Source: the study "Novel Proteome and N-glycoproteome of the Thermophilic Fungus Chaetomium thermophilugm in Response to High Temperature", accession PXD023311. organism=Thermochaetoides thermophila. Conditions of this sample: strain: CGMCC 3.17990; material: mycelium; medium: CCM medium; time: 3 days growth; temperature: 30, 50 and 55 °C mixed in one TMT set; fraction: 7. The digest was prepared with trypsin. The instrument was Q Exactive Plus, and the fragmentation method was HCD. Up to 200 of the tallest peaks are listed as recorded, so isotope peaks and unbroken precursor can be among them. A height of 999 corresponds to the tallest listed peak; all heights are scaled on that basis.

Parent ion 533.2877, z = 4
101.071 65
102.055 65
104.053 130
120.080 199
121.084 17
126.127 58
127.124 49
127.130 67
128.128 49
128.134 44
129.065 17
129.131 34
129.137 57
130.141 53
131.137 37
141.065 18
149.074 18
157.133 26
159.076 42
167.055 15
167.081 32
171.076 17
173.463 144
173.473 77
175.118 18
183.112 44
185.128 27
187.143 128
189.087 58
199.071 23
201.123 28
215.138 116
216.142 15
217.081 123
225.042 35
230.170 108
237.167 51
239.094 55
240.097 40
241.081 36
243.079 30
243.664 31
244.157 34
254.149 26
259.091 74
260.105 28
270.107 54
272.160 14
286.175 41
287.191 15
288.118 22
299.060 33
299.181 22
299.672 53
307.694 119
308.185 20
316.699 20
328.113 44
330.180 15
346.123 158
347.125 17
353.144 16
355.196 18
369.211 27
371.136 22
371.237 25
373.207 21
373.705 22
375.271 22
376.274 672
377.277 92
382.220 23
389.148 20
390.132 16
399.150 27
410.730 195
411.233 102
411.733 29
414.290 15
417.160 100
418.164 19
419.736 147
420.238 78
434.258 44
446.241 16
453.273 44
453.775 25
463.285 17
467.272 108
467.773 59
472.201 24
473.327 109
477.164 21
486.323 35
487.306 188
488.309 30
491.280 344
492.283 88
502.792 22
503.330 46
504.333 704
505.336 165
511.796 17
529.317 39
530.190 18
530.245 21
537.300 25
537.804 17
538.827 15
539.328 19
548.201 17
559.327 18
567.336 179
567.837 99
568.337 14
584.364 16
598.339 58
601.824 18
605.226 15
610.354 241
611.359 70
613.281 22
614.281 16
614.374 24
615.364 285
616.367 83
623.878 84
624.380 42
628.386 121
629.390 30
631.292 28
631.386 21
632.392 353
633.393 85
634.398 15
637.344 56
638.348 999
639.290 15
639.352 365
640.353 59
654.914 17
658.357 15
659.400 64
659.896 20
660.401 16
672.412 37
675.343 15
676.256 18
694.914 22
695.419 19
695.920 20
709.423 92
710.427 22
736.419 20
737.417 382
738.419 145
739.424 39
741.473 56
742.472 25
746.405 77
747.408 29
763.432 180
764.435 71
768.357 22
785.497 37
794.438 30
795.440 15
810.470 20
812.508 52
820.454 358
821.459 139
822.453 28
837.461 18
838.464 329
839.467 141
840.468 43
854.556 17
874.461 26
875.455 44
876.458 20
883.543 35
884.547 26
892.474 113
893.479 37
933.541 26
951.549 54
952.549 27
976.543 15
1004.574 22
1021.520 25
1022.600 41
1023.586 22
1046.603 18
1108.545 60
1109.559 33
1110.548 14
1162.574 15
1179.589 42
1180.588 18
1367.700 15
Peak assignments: y1 +K(+229.16) (376.274) | y2 +Q (504.333) | y3 +Q (632.392) | y3²⁺ (316.699) | y4 +M (763.432) | y4²⁺ (382.220) | y5 +E (892.474) | y6 +E (1021.520) | y7 +S (1108.545) | y8 +A (1179.589) | b1 +(+229.16)-G (287.191) | b2 +F (434.258) | b3 +G (491.280) | b4 +F (638.348) | b5 +V (737.417) | b6 +T (838.464) | b7 +L (951.549) | b11 (1367.700) | y2-H2O (486.323) | y2-NH3 (487.306) | y2-NH3²⁺ (244.157) | y3-NH3 (615.364) | y3-NH3²⁺ (308.185) | y4-NH3 (746.405) | y4-NH3²⁺ (373.705) | y5-H2O (874.461) | y5-NH3 (875.455) | b6-H2O (820.454) | b7-H2O (933.541) | b8-H2O (1004.574) | a3 (463.285) | a4 (610.354) | a5 (709.423) | a6 (810.470) | int. AS-H2O (141.065) | int. LA-CO (157.133) | int. AS (159.076) | int. VT-H2O (183.112) | int. LA (185.128) | int. TL-CO (187.143) | int. SE-CO (189.087) | int. SE-H2O (199.071) | int. VT (201.123) | int. TL (215.138) | int. SE (217.081) | int. EE-H2O (241.081) | int. LAS-H2O (254.149) | int. EE (259.091) | int. MQ (260.105) | int. ASE-H2O (270.107) | int. LAS (272.160) | int. TLA (286.175) | int. ASE (288.118) | int. SEE-H2O (328.113) | int. SEE (346.123) | int. EMQ-H2O (371.136) | int. TLAS (373.207) | int. EMQ (389.148) | int. EEM (390.132) | int. ASEE (417.160) | int. SEEM (477.164) | Imm-Q (101.071) | Imm-E (102.055) | Imm-M (104.053) | Imm-F (120.080) | tag ion (230.170) | tag reporter (126.127) | tag reporter (127.124) | tag reporter (127.130) | tag reporter (128.128) | tag reporter (128.134) | tag reporter (129.131) | tag reporter (129.137) | tag reporter (130.141) | tag reporter (131.137) | Imm-F 13C (121.084) | int. TL 13C (216.142) | int. SEE 13C (347.125) | y1 13C (377.277) | int. ASEE 13C (418.164) | y2-NH3 13C (488.309) | b3 13C (492.283) | y2 13C (505.336) | a4 13C (611.359) | y3-NH3 13C (616.367) | y3 13C (633.393) | y3 13C2 (634.398) | b4 13C (639.352) | b4 13C2 (640.353) | a5 13C (710.427) | b5 13C (738.419) | b5 13C2 (739.424) | y4-NH3 13C (747.408) | y4 13C (764.435) | b6-H2O 13C (821.459) | b6 13C (839.467) | b6 13C2 (840.468) | y5-NH3 13C (876.458) | y5 13C (893.479) | b7 13C (952.549) | y8 13C (1180.588)
Best match: (+229.16)-GFGFVTLASEEMQQK(+229.16) (0.99)
Mods: a TMT 6/10/11-plex tag on the N-terminus and a TMT 6/10/11-plex tag on K15; Elemental formula: C90[13C]8H154N20[15N]2O28S; Monoisotopic mass: 2129.1233 Da; Error: -0.7 ppm; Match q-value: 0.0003; Protein: RRM domain-containing protein (CTHT_0034440, G0S6C7)